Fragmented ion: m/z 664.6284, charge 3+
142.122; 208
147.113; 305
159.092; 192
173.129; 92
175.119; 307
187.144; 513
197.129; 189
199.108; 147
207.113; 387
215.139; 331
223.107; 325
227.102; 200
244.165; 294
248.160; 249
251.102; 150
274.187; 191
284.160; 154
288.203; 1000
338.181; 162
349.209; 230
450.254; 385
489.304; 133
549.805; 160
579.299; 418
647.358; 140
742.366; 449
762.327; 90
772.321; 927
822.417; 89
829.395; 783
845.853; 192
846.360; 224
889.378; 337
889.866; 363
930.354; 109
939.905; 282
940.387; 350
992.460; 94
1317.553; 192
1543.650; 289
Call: ITSFPESESYSYETTTK + a sodium ion in place of a proton (+21.982 Da) (site open)
How sure: 0.90
Other candidates: none in contention
Protein match: Microtubule-associated protein 1B (Map1b, P15205)
Protein's organism: Rattus norvegicus
Peak identities: 147.113 is y1 | 187.144 is a2 | 197.129 is b2-H2O | 199.108 is int PE-CO | 215.139 is b2 | 223.107 is int SY-CO | 227.102 is int PE | 248.160 is y2 | 251.102 is int SY | 284.160 is b3-H2O | 349.209 is y3 | 450.254 is y4 | 579.299 is y5 | 742.366 is y6 | 772.321 is y13++ | 829.395 is y7 | 845.853 is y14++ | 846.360 is y14++ iso1 | 889.378 is y15++ | 939.905 is y16++ | 992.460 is y8 | 1317.553 is y11 | 1543.650 is y13

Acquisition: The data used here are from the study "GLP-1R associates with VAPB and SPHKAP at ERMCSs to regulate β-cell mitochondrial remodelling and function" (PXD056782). Taxon: Rattus norvegicus. Conditions of this sample: material: beta cell line (insulinoma cells); extract: anti-FLAG co-immunoprecipitate, on-bead tryptic digest. Cleavage enzyme: trypsin. Recorded with HCD fragmentation (instrument: Q Exactive).